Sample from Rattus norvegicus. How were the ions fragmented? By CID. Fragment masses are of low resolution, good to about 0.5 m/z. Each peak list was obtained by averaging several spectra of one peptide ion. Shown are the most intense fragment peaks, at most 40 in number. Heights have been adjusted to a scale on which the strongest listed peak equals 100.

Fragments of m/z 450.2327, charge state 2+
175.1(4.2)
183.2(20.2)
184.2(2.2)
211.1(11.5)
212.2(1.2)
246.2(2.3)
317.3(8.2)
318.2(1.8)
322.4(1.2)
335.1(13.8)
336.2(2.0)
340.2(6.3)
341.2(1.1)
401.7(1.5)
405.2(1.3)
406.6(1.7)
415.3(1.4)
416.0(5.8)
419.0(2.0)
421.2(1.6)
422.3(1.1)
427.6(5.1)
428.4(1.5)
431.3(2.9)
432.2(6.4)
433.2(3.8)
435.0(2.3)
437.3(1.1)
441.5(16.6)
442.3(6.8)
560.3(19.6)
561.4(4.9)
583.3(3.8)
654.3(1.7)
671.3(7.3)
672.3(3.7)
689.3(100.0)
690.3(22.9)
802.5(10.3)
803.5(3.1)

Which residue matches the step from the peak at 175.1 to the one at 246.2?
Gap of 71.1 observed, consistent with residue mass 71.0 for alanine (A).

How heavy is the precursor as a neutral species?
Neutral mass = 2 × (m/z − 1.00728) = 898.451 Da.

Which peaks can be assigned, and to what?
y1 (175.1), a2 (183.2), b2 (211.1), y2 (246.2), y3 (317.3), b3 (340.2), p-H2O(2+) (441.5), y5 (560.3), y5 M+1 (561.4), b5 (583.3), b6 (654.3), y6-H2O (671.3), y6 (689.3), y6 M+1 (690.3), y7 (802.5), y7 M+1 (803.5)

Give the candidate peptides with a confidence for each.
PIENEAAR 99%

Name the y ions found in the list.
y1, y2, y3, y5, y6 and y7.

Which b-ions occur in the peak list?
b2, b3, b5 and b6.

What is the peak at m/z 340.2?
That peak, m/z 340.2, is b3: the first 3 residues (PIE), charge 1+.